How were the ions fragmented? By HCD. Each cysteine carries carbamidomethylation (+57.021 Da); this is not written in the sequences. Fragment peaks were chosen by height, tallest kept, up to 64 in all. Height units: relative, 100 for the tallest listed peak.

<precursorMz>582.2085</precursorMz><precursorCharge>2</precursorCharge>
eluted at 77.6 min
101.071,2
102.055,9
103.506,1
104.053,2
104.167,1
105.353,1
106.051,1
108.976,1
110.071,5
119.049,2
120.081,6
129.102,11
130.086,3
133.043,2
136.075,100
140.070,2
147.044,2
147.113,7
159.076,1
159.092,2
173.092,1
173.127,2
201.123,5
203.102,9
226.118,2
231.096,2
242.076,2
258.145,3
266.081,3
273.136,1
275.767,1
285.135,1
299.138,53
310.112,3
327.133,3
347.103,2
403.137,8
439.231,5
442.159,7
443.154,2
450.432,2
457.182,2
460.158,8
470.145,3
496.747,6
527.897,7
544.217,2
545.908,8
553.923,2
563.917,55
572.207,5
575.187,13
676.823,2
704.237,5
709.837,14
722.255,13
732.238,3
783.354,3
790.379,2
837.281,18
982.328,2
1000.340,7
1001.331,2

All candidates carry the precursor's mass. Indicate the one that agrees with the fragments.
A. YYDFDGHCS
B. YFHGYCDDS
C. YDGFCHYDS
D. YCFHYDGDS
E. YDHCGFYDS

Option A.

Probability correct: 99%
Assignments:
* 136.075 = imm Y
* 299.138 = a2
* 837.281 = y7
* 722.255 = y6
* 575.187 = y5
* 403.137 = y3
* 460.158 = y4
* 1000.340 = y8
* 442.159 = b3
* 120.081 = imm F
* 110.071 = imm H
* 704.237 = y6-H2O
* 327.133 = b2
* 310.112 = int. DGH
* 470.145 = int. DGHC
* 266.081 = y2
* 133.043 = imm C(cam)
* 457.182 = int. FDGH
* 982.328 = y8-H2O
* 106.051 = y1